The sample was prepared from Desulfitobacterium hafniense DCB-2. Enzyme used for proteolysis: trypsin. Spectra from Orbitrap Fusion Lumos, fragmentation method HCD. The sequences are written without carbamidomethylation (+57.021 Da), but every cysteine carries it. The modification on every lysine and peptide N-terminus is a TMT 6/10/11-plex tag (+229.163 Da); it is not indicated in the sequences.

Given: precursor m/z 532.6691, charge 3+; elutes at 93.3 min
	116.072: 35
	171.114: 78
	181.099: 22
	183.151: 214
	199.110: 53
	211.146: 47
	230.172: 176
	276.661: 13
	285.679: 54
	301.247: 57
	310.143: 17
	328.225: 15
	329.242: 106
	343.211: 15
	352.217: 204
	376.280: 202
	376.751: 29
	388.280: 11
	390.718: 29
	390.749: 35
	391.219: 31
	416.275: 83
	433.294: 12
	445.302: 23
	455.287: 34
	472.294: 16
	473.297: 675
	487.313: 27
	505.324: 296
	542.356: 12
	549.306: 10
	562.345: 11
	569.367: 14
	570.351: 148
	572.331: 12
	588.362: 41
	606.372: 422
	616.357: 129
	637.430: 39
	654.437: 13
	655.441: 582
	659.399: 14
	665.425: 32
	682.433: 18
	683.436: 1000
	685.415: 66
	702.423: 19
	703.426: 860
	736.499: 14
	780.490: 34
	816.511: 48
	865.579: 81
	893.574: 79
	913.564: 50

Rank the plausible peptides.
VSGPIPLPTEK [very high]

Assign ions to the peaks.
int(PT-CO) at 171.114, int(PT-H2O) at 181.099, int(PI-CO) at 183.151, int(PT) at 199.110, int(PI) at 211.146, tag ion at 230.172, a1 at 301.247, b1 at 329.242, y4-H2O^2 at 343.211, y4^2 at 352.217, y1 at 376.280, a2 at 388.280, b2 at 416.275, a3 at 445.302, b3-H2O at 455.287, b3 at 473.297, y2-H2O at 487.313, y2 at 505.324, a4 at 542.356, b4 at 570.351, y3-H2O at 588.362, y3 at 606.372, a5 at 655.441, b5-H2O at 665.425, b5 at 683.436, y4-H2O at 685.415, y4 at 703.426, b6 at 780.490, y5 at 816.511, a7 at 865.579, b7 at 893.574, y6 at 913.564